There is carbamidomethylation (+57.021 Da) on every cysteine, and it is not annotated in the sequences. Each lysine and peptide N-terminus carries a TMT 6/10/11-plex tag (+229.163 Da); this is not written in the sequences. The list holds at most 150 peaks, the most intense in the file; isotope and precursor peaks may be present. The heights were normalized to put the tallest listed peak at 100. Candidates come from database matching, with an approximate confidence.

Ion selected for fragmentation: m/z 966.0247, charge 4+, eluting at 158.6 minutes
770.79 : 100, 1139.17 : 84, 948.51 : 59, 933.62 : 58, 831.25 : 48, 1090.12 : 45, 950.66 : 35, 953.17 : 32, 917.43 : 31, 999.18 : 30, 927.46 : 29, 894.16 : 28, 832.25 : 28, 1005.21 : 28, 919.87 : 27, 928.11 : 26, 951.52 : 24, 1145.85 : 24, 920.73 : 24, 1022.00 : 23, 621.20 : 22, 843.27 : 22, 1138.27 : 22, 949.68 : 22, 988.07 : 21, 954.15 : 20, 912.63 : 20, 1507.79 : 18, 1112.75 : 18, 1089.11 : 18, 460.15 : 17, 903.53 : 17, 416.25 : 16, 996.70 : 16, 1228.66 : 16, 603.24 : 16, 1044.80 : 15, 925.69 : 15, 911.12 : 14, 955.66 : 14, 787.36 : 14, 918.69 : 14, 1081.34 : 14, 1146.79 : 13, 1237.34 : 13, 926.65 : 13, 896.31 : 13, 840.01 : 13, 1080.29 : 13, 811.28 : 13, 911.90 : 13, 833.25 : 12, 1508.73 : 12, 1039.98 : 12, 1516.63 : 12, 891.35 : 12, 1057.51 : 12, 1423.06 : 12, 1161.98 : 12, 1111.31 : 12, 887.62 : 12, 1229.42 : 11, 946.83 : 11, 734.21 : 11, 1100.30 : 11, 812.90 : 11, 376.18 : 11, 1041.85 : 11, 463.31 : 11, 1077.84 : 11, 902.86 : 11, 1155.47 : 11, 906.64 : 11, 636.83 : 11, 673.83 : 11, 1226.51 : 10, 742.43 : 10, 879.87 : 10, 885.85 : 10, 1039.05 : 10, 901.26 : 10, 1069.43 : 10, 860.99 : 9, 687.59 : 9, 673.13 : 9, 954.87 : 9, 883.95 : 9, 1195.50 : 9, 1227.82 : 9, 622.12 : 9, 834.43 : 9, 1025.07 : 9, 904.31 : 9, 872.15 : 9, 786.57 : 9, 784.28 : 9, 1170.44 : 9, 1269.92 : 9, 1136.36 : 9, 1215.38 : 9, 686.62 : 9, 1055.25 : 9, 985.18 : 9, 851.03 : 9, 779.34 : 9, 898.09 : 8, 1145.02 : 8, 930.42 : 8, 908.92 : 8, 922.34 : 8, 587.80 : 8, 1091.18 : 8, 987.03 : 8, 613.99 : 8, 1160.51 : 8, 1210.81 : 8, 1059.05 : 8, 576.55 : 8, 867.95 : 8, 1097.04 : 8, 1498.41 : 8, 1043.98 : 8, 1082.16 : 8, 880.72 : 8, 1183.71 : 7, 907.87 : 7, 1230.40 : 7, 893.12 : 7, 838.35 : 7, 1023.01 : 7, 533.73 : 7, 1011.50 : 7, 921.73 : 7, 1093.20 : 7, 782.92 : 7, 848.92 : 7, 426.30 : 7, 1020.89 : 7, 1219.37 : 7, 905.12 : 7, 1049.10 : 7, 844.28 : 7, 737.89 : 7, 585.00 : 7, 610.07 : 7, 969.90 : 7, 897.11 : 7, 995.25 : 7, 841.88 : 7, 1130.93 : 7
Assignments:
376.18 y1
463.31 y2
621.20 y4
1043.98 y18++
1005.21 b19++
995.25 y18-H3PO4++
933.62 y27-H3PO4+++
831.25 y6 or b16++
948.51 b27+++ or b8-NH3
622.12 y4 iso1
Peptide candidates:
1. RASAGPVPGAVVIAEGLHPSLPS[+79.9663]PTGNSTPLGTSK | 0.30
2. RASAGPVPGAVVIAEGLHPSLPSPTGNST[+79.9663]PLGTSK | 0.25
3. RASAGPVPGAVVIAEGLHPSLPSPTGNS[+79.9663]TPLGTSK | 0.10
4. RASAGPVPGAVVIAEGLHPS[+79.9663]LPSPTGNSTPLGTSK | 0.05
5. something else | 0.30
Observed mass: 3860.070 Da

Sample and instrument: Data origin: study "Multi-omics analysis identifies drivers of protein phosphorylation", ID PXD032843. Material from Mus musculus was analysed. The sample: strain: Collaborative Cross strains (mixed in multiplex); material: liver; treatment: fasted 6 hours; extract: Fe-NTA phosphopeptide enrichment; multiplexed samples: male and female mice of 58 Collaborative Cross strains plus pooled reference. Digestion was done with trypsin. Fragmentation method: CID. Fragment masses are of low resolution, good to about 0.5 m/z.